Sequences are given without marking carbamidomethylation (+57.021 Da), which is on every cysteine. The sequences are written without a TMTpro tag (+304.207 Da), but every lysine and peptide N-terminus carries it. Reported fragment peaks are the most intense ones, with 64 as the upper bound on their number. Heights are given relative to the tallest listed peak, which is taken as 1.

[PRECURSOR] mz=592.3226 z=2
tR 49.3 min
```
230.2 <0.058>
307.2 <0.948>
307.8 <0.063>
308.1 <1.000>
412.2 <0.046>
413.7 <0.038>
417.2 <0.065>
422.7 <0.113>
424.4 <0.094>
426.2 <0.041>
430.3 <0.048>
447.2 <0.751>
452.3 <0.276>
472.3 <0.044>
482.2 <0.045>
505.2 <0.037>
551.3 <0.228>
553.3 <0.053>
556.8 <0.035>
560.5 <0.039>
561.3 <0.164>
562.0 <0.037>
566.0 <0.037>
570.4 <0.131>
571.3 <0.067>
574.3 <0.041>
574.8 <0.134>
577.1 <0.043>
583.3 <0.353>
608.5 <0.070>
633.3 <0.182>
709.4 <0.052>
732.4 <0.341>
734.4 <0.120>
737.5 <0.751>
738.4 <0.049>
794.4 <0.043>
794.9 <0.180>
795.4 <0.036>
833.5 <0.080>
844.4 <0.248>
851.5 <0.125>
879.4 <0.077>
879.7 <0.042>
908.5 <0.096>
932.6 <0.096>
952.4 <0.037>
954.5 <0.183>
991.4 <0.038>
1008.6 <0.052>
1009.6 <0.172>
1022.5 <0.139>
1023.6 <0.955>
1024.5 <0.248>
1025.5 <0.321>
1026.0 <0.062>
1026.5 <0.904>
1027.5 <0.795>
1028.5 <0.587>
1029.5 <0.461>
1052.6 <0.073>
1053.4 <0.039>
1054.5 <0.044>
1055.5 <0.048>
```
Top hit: FVGEGGGTR
Estimated confidence: 99%
Modifications: only the fixed ones; Matched intensity: 29%; Source protein: Putative membrane protein (KY5_7092c, A0A291QJW4); Protein positions: 325-333; Organism: Streptomyces formicae; Observed mass: 1182.631 Da; Order taken from the database: none
Ions assigned: {"447.2": "y5", "633.3": "y7", "732.4": "y8", "452.3": "b1", "551.3": "b2", "608.5": "b3", "737.5": "b4", "794.4": "b5", "851.5": "b6", "908.5": "b7", "1009.6": "b8", "430.3": "y5-NH3", "833.5": "b6-H2O", "991.4": "b8-H2O", "424.4": "a1", "709.4": "a4", "583.3": "precursor-H2O++", "738.4": "b4 isotope"}

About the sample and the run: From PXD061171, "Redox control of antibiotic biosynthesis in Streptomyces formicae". Organism: Streptomyces formicae. Sample conditions: material: whole-cell biomass; medium: SFM agar; time: 5 days growth. Proteolytic enzyme: trypsin. Instrument and fragmentation method: Orbitrap Eclipse, CID. MS2 resolution: low (0.5 m/z tolerance).